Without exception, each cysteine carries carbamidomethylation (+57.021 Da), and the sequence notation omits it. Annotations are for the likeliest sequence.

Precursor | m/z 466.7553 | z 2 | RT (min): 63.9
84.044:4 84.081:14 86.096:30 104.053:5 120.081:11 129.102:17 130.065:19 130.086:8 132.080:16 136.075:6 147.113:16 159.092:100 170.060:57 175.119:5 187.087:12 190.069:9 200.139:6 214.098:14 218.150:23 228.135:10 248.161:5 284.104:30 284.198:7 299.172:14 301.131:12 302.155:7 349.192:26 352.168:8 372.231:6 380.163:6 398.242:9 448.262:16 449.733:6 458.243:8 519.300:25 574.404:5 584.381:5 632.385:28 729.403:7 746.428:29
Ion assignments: 147.113 y1 +K | 218.150 y2 +A | 349.192 y3 +M | 448.262 y4 +V | 519.300 y5 +A | 632.385 y6 +L | 746.428 y7 +N | 301.131 b2 +WN | 129.102 y1-H2O | 130.086 y1-NH3 | 200.139 y2-H2O | 729.403 y7-NH3 | 284.104 b2-NH3 | 458.243 prec-NH3++ | 228.135 internal NL | 284.198 internal LAV | 299.172 internal NLA | 302.155 internal AVM | 398.242 internal NLAV | 84.081 imm(K-NH3) | 86.096 imm(L/I) | 104.053 imm(M) | 159.092 imm(W)
Rank 1: WNLAVMAK
Estimated probability: 99%
Also possible: nothing close
Chemical formula: C43H69N11O10S
Matched intensity: 70%
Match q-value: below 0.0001
Protein's organism: Toxoplasma gondii
Stretches of unproven order: none

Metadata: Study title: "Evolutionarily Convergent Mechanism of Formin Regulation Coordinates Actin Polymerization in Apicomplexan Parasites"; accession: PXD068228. The sample originates from Toxoplasma gondii ME49. Sample details: strain: ME49; extract: in-gel tryptic digest. Proteins were cut into peptides with trypsin. The experiment used Orbitrap Eclipse as its mass spectrometer.